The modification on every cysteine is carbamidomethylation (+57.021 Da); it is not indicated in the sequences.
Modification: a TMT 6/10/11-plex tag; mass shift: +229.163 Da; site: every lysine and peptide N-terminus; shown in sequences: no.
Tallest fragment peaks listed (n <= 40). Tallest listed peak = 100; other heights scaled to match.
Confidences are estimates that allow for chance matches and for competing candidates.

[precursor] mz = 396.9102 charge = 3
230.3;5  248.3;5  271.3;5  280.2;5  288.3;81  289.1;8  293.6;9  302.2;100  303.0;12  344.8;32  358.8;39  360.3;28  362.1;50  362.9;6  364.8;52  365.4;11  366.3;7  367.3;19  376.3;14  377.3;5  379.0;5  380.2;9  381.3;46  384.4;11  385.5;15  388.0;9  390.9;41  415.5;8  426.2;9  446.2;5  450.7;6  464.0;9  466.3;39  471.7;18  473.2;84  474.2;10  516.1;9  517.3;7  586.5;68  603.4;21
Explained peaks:
m/z 360.3: y3 +QGR
m/z 473.2: y4 +L
m/z 586.5: y5 +I
m/z 362.1: y6++ +H
m/z 367.3: b1 +H
m/z 466.3: b2 +V
m/z 603.4: b3 +H
m/z 302.2: b3++
m/z 358.8: b4++ +I
m/z 415.5: b5++ +L
m/z 390.9: parent-H2O+++
m/z 474.2: y4 M+1
Peptide matches: {"HVHILQGR": "99%"}
Formula: C50[13C]4H90N17[15N]O12
Theoretical neutral mass: 1187.7090 Da
Precursor mass error: -0.2 ppm
Share of listed intensity explained: 55%
Backbone bonds with an ion: 5 of 7
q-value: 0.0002
Source protein: Cilia- and flagella-associated protein 58 (PAPYR_8556, A0ABQ8UAD3)
Protein's organism: Paratrimastix pyriformis
Order not shown by the fragments: Q6-R8

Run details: Taxon: Paratrimastix pyriformis. Experimental condition: material: cells; tmt channels: differential centrifugation subcellular fractions (LOPIT). The peptides come from proteins digested with trypsin. For these measurements the instrument was Orbitrap Fusion and fragmentation was done by CID. Fragment tolerance: 0.5 m/z.